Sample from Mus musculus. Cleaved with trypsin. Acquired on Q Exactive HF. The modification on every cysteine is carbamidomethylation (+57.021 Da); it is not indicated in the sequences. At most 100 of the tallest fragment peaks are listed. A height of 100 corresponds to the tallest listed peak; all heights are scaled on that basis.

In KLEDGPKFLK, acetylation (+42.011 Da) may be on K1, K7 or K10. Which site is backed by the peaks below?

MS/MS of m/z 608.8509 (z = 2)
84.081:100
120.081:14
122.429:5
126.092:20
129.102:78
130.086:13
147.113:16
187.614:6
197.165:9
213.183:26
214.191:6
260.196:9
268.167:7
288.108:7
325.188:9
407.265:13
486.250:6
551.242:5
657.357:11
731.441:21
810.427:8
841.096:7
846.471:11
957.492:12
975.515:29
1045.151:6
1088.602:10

The ions y1 at 147.113, y2 at 260.196 and y3 at 407.265 fit K7 and not K10. y6 at 731.441, y7 at 846.471 and y8 at 975.515: consistent with K7, not with K1. Answer: K7 (KLEDGPK[Acetyl]FLK).

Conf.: 99%
Fragment annotation: y1 +K at 147.113; y2 +L at 260.196; y3 +F at 407.265; y6 +GPK[Acetyl] at 731.441; y7 +D at 846.471; y8 +E at 975.515; y9 +L at 1088.602; b4 at 486.250; b7 +GPK[Acetyl] at 810.427; b8 +F at 957.492; y1-H2O at 129.102; y1-NH3 at 130.086; a2 at 214.191; internal-GPK[Acetyl] at 325.188; Imm-K-NH3 at 84.081; Imm-F at 120.081; Imm-K(ac)-NH3 at 126.092